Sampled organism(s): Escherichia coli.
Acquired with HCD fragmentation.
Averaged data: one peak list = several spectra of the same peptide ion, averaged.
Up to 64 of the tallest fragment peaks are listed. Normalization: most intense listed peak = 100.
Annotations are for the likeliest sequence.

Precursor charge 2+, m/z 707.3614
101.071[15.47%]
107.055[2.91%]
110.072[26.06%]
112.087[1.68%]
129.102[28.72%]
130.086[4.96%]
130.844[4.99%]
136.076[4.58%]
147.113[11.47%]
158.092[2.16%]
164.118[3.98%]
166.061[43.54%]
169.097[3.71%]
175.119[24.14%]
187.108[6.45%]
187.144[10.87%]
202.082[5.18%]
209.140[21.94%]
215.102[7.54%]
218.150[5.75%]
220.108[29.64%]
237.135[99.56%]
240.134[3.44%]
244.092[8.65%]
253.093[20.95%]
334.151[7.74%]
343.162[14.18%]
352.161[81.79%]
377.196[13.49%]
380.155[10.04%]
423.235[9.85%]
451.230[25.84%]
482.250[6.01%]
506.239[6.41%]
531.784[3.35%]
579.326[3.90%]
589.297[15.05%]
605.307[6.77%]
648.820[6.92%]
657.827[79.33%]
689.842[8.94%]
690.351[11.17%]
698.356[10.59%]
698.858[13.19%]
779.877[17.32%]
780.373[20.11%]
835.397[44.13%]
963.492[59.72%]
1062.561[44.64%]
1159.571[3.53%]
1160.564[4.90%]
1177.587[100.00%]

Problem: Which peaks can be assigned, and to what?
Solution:
| m/z | ion |
|---|---|
| 175.12 | y1 |
| 377.20 | y3 |
| 506.24 | y4 |
| 605.31 | y5 |
| 835.40 | y7 |
| 963.49 | y8 |
| 482.25 | y8 2+ |
| 1062.56 | y9 |
| 531.78 | y9 2+ |
| 1177.59 | y10 |
| 589.30 | y10 2+ |
| 657.83 | y11 2+ |
| 237.14 | b2 |
| 352.16 | b3 |
| 451.23 | b4 |
| 579.33 | b5 |
| 158.09 | y1-NH3 |
| 1159.57 | y10-H2O |
| 1160.56 | y10-NH3 |
| 648.82 | y11-H2O 2+ |
| 334.15 | b3-H2O |
| 690.35 | b6-H2O |
| 209.14 | a2 |
| 423.24 | a4 |
| 698.36 | prec-H2O 2+ |
| 187.11 | internal DV-CO |
| 215.10 | internal DV |
| 253.09 | internal HD |
| 110.07 | immonium H |
| 112.09 | immonium R-NH3 |
| 698.86 | prec-H2O 2+ isotope |

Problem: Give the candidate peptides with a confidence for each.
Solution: VHDVKETVEAMR
Estimated probability: 0.99
Close rivals: -

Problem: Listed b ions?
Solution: b2, b3, b4 and b5.

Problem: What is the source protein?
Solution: Dihydropteroate synthase (folP, P0AC13), residues 256 to 267.